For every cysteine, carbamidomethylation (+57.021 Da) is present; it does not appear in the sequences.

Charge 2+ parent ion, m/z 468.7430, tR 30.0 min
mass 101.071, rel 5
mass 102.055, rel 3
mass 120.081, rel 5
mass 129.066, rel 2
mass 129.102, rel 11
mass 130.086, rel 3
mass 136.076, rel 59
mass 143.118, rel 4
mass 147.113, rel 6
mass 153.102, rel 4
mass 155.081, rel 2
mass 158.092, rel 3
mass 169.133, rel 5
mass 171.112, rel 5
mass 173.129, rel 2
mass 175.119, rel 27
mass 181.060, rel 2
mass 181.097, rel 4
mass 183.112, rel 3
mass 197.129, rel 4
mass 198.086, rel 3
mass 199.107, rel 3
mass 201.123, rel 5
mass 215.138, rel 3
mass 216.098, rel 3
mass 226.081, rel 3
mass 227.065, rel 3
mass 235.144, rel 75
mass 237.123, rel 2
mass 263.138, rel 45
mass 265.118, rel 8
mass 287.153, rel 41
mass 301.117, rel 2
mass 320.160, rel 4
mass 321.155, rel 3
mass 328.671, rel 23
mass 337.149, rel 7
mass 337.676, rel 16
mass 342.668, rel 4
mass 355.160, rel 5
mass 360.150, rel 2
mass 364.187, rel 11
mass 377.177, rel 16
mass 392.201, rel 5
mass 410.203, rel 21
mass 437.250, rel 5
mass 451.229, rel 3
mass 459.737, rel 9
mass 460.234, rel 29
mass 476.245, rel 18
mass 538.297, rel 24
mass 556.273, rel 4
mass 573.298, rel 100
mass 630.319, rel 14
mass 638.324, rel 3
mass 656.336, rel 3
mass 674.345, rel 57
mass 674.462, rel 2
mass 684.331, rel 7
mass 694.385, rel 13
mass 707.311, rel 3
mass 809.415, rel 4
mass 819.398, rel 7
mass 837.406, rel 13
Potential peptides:
* VYTPVSDR - 99%
PTMs: none; Molecular formula: C41H65N11O14; Precursor error: +0.2 ppm; Matched intensity: 74%; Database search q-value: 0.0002; Neutral mass: 935.471 Da
Ions assigned: 136.076 Y immonium, 158.092 y1-NH3, 169.133 int PV-CO, 171.112 int TP-CO, 175.119 y1, 181.097 int TP-H2O, 197.129 int PV, 199.107 int TP, 235.144 a2, 237.123 int YT-CO, 263.138 b2, 265.118 int YT, 287.153 y5(2+), 328.671 y6-H2O(2+), 337.676 y6(2+), 360.150 y3-NH3, 364.187 b3, 377.177 y3, 410.203 y7-H2O(2+), 459.737 parent-H2O(2+), 476.245 y4, 556.273 y5-NH3, 573.298 y5, 656.336 y6-H2O, 674.345 y6, 819.398 y7-H2O, 837.406 y7

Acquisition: The sample was taken from Marchantia polymorpha. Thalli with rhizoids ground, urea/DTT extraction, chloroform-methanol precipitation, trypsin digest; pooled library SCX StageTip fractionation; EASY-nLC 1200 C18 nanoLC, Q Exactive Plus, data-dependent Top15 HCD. Enzyme used for proteolysis: trypsin. The fragmentation method was HCD, and the measurements were made on Q Exactive Plus.